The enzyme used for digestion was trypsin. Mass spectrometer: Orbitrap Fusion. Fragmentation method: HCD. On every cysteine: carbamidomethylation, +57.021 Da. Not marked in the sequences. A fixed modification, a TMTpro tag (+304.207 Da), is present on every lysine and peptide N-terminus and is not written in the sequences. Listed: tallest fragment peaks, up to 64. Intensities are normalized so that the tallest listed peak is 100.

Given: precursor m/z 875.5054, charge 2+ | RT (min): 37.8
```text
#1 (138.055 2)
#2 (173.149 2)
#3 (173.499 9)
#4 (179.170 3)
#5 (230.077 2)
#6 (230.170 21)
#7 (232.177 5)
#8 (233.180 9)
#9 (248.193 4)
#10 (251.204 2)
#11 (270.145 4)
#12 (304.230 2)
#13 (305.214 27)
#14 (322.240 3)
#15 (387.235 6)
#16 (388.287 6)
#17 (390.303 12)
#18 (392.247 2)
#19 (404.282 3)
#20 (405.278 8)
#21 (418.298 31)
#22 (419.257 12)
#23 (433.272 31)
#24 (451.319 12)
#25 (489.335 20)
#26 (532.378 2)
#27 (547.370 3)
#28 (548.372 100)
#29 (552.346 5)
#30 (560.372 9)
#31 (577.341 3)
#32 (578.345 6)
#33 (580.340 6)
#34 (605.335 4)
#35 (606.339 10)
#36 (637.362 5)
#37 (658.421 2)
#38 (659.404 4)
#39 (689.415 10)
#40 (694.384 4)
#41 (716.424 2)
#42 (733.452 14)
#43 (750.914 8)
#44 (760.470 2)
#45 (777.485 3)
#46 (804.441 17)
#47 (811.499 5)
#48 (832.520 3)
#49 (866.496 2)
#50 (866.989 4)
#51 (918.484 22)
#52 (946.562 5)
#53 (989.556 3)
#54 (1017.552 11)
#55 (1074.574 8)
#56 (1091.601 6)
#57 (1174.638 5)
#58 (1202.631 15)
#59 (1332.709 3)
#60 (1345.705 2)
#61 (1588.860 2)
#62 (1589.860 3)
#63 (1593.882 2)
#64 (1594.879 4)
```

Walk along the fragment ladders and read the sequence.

A precursor at m/z 875.5054 with charge 2+ means a neutral mass of 1748.996 Da.

y series (read from the C-terminus; start 19.018, water plus a proton):
y1 451.319: +432.301 = K(+304.21)
y2 548.372: +97.053 = P
y4 733.452: +185.080 = possibly A + N, or G + Q (order not shown)
y5 832.520: +99.068 = V
y6 946.562: +114.042 = N
y 1332.709: +386.147 = an unresolved gap
Subtract the last y ion from the whole peptide (MH+): 417.29 = L/I with the terminal +304.21

b ladder as read from the N-terminus, with a proton (1.007) as the base:
b1 418.298: +417.291 = L/I with the terminal +304.21
b2 489.335: +71.037 = A
b3 560.372: +71.037 = A
b4 689.415: +129.043 = E
b5 804.441: +115.026 = D
b6 918.484: +114.043 = N
b7 1017.552: +99.068 = V
b8 1074.574: +57.022 = G
b9 1202.631: +128.057 = Q
From the last b ion up to MH+ less water: 529.36 = possibly K(+304.21) + P (order not shown)

The match is LAAEDNVGQPK (calculated mass 1748.992 Da). Telling L from I takes more than these masses.

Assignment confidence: 99%
Assigned peaks:
m/z 230.077: internal DN
m/z 305.214: intact tag
m/z 390.303: a1
m/z 418.298: b1
m/z 451.319: y1
m/z 489.335: b2
m/z 532.378: a3
m/z 548.372: y2
m/z 560.372: b3
m/z 658.421: y3-18
m/z 659.404: y3-17
m/z 689.415: b4
m/z 716.424: y4-17
m/z 733.452: y4
m/z 804.441: b5
m/z 832.520: y5
m/z 866.496: parent-18^2
m/z 866.989: parent-17^2
m/z 918.484: b6
m/z 946.562: y6
m/z 989.556: a7
m/z 1017.552: b7
m/z 1074.574: b8
m/z 1174.638: a9
m/z 1202.631: b9
m/z 1332.709: y10